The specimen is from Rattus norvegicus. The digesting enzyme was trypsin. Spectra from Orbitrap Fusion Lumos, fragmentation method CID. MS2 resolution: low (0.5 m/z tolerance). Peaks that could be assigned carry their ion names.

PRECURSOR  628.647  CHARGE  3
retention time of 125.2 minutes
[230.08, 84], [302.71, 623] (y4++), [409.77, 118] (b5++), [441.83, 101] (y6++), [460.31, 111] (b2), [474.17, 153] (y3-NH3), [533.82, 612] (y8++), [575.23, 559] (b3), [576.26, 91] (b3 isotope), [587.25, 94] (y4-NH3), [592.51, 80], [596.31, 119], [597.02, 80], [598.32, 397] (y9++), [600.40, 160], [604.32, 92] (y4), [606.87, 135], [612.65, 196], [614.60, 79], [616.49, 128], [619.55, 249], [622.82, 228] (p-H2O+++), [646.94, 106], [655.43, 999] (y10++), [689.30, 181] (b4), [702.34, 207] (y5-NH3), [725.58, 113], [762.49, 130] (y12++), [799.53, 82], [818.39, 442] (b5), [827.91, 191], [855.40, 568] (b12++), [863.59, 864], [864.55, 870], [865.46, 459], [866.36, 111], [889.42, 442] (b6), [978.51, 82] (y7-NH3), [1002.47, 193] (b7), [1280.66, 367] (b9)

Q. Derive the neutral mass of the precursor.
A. 1882.919 Da. Working: subtract the proton mass 1.00728 from the m/z, then multiply by 3.

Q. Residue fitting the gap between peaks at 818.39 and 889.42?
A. Peak-to-peak difference 71.03; matches alanine (A), residue mass 71.04.

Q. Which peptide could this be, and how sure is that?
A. (+229.16)-MVDNEAIYDIC(+57.02)RR 99%